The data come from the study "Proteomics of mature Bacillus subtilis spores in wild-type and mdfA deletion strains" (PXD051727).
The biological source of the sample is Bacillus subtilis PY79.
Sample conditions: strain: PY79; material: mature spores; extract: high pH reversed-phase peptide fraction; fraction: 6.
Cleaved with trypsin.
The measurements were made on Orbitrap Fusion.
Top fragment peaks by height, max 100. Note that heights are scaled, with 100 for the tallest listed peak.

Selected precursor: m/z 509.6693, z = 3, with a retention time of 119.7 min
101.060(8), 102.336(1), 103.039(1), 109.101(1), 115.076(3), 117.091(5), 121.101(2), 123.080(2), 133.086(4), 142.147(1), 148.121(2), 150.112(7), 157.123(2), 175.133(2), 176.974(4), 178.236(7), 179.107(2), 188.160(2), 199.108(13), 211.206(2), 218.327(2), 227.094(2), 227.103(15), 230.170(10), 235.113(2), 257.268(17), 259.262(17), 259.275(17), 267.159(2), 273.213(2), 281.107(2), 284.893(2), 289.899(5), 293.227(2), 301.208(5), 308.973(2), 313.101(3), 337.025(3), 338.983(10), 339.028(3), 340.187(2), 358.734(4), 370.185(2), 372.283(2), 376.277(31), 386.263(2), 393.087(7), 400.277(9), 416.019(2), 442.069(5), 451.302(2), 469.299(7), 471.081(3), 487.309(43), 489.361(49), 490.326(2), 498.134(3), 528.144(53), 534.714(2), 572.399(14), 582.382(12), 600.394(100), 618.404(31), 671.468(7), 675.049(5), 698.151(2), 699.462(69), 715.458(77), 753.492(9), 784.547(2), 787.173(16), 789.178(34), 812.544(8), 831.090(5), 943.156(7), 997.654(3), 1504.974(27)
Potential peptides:
1. (tmt)-AVSLVLPELK(tmt) (secure, 99%)
PTMs: a TMT 6/10/11-plex tag on the N-terminus and a TMT 6/10/11-plex tag on K10 | Precursor neutral mass: 1525.986 Da | Order taken from the database: none
Peak assignments: PE-CO internal 199.108, PE internal 227.103, intact tag 230.170, a(1) 273.213, b(1) 301.208, LPE internal 340.187, a(2) 372.283, y(1) 376.277, b(2) 400.277, b(3)-H2O 469.299, b(3) 487.309, y(2) 489.361, a(4) 572.399, b(4)-H2O 582.382, b(4) 600.394, y(3) 618.404, a(5) 671.468, b(5) 699.462, y(4) 715.458, a(6) 784.547, b(6) 812.544